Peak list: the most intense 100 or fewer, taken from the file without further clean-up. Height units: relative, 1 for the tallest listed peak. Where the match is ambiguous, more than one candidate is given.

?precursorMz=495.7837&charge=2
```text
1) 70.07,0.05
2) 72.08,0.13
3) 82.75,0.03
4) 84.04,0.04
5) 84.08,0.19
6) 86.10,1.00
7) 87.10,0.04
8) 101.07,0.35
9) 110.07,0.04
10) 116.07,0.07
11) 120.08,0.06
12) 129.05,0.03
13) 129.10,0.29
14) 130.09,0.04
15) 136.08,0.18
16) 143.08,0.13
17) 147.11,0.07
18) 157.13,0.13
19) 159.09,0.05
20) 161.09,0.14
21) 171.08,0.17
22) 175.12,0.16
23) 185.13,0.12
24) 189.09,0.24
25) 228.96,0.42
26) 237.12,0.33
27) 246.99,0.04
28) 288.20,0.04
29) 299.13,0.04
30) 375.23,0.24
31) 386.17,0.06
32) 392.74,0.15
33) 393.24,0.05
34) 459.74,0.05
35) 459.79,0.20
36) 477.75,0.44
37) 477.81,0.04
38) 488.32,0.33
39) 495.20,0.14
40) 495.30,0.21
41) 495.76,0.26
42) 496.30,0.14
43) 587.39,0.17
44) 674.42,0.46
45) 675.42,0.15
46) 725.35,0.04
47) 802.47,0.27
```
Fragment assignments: 86.10 L/I immonium, 674.42 y6, 101.07 Q immonium, 488.32 y4, 802.47 y7, 375.23 y3, 189.09 b2, 587.39 y5, 171.08 b2-H2O, 175.12 y1, 392.74 y7-H2O++, 675.42 y6 isotope, 161.09 a2, 72.08 V immonium, 386.17 b4-H2O, 393.24 y7-H2O++ isotope, 84.04 Q-NH3 immonium, 87.10 L/I immonium isotope, 299.13 b3-H2O, 288.20 y2
Best match: STQSVLSLR
Match confidence: 0.99
Mods: none
Chemical formula: C41H75N13O15
Calculated monoisotopic mass: 989.5506 Da
Precursor mass error: +2.3 ppm
Bond coverage: 7 of 8
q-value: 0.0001
Species: Saccharomyces cerevisiae
Precursor neutral mass: 989.553 Da
Order taken from the database: S1-T2

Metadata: The sample material stems from Saccharomyces cerevisiae. IgG affinity purification of protein A-tagged NAT subunits with ribosomes; overnight trypsin digestion; nanoLC C18 50 cm column, 98 min gradient; Q Exactive Plus, positive mode, Top20 data-dependent HCD. The sample: strain: BY4741; material: cells; genotype: NAT3-protein A tagged; treatment: bait Nat3p (NatB); extract: IgG affinity purification of translating ribosomes (sel-TRAP). Cleaved with trypsin. MS/MS fragmentation: HCD.